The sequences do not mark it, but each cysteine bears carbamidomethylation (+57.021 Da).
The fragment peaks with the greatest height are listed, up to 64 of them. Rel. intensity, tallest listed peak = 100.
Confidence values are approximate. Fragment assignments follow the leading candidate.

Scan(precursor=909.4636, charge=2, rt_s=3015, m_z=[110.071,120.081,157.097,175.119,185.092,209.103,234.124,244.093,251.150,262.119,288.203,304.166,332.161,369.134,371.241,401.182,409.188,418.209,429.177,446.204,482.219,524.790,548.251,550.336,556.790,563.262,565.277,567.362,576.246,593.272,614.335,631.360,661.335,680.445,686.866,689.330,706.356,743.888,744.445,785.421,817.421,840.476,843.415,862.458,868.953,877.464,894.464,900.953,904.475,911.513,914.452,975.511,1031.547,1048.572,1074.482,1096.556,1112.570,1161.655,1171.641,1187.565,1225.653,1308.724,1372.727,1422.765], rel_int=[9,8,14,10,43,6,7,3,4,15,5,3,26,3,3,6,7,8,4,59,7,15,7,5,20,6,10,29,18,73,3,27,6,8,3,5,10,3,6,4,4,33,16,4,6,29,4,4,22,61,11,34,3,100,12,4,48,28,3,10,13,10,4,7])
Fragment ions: 175.119 -> y1; 288.203 -> y2; 631.360 -> y5; 744.445 -> y6; 904.475 -> y7; 975.511 -> y8; 1112.570 -> y9; 556.790 -> y9(2+); 1225.653 -> y10; 1372.727 -> y11; 686.866 -> y11(2+); 743.888 -> y12(2+); 817.421 -> y13(2+); 185.092 -> b2; 332.161 -> b3; 446.204 -> b4; 593.272 -> b5; 706.356 -> b6; 843.415 -> b7; 914.452 -> b8; 1074.482 -> b9; 1187.565 -> b10; 371.241 -> y3-CH4SO; 418.209 -> y3-NH3; 567.362 -> y5-CH4SO; 614.335 -> y5-NH3; 680.445 -> y6-CH4SO; 840.476 -> y7-CH4SO; 911.513 -> y8-CH4SO; 1048.572 -> y9-CH4SO; 524.790 -> y9-CH4SO(2+); 1161.655 -> y10-CH4SO; 1308.724 -> y11-CH4SO; 1422.765 -> y12-CH4SO; 785.421 -> y13-CH4SO(2+); 429.177 -> b4-NH3; 576.246 -> b5-NH3; 689.330 -> b6-NH3; 157.097 -> a2; 304.166 -> a3; 565.277 -> a5; 877.464 -> p-CH4SO(2+); 900.953 -> p-NH3(2+); 209.103 -> internal HA; 234.124 -> internal FN-CO; 251.150 -> internal IH; 262.119 -> internal FN; 369.134 -> internal HAC; 409.188 -> internal FNF; 482.219 -> internal IHAC; 110.071 -> imm(H); 120.081 -> imm(F)
Top hit: (+26.02)-SAFNFIHACIPVM(+15.99)LR (confidence 0.70)

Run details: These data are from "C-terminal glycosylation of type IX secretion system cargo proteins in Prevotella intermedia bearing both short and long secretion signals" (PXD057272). Origin (species): Prevotella intermedia ATCC 25611 = DSM 20706. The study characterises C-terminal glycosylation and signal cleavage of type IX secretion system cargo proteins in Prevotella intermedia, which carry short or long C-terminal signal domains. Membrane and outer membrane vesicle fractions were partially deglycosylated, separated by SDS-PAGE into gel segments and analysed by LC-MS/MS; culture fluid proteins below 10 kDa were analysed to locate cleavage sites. Conditions of this sample: strain: ATCC 25611; medium: brain-heart infusion and tryptic soy broth with hemin, vitamin K and cysteine; time: 24 h growth. Protease for the digest: trypsin. Which instrument? Orbitrap Fusion Lumos.